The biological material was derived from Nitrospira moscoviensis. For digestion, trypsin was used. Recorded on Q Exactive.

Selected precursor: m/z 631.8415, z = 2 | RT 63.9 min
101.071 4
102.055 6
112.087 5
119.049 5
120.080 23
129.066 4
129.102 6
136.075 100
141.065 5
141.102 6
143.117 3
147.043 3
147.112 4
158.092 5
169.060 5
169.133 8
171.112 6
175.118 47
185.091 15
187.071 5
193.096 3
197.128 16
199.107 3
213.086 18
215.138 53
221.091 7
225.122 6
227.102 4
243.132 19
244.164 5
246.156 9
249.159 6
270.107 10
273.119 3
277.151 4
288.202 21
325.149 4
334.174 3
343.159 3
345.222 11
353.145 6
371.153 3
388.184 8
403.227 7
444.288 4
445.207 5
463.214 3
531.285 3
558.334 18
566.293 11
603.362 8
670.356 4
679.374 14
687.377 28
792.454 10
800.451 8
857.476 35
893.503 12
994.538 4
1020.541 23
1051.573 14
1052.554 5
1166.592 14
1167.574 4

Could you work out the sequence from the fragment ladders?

Precursor m/z 631.8415, charge 2+, neutral mass 1261.668 Da.

The y series goes from the C-terminus, and its starting value is water plus a proton (19.018):
y1 175.118: +156.100 = R
y2 246.156: +71.038 = A
y3 345.222: +99.066 = V
y4 444.288: +99.066 = V
y5 558.334: +114.046 = N
y6 687.377: +129.043 = E
y7 800.451: +113.074 = L/I
y8 857.476: +57.025 = G
y9 1020.541: +163.065 = Y
From: last y ion; to: whole peptide (MH+); difference: 242.13 = a gap (could be E + L/I, or K + N, in either order)

Series: b; read from: N-terminus; start: a proton (1.007):
b2 243.132: +242.125 = a gap (could be E + L/I, or K + N, in either order)
b4 463.214: +220.082 = a gap (could be G + Y, in either order)

The steps fix [242.125 Da]YGLENVVAR, where a mass stands for residues that they leave open. Each L may be isoleucine.

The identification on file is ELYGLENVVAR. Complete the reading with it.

The gap of 242.125 is EL, calculated 242.127.
Whole peptide: calculated 1261.667 Da, measured 1261.668.

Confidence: 0.90
Labelled peaks:
* 175.118 = y1
* 246.156 = y2
* 345.222 = y3
* 444.288 = y4
* 558.334 = y5
* 687.377 = y6
* 800.451 = y7
* 857.476 = y8
* 1020.541 = y9
* 243.132 = b2
* 463.214 = b4
* 158.092 = y1-NH3
* 670.356 = y6-NH3
* 225.122 = b2-H2O
* 388.184 = b3-H2O
* 445.207 = b4-H2O
* 102.055 = a1
* 215.138 = a2
* 143.117 = internal-GL-CO
* 171.112 = internal-GL
* 193.096 = internal-YG-CO
* 221.091 = internal-YG
* 249.159 = internal-LY-CO
* 277.151 = internal-LY
* 325.149 = internal-ENV-H2O
* 334.174 = internal-LYG
* 343.159 = internal-ENV
* 112.087 = Imm-R-NH3
* 136.075 = Imm-Y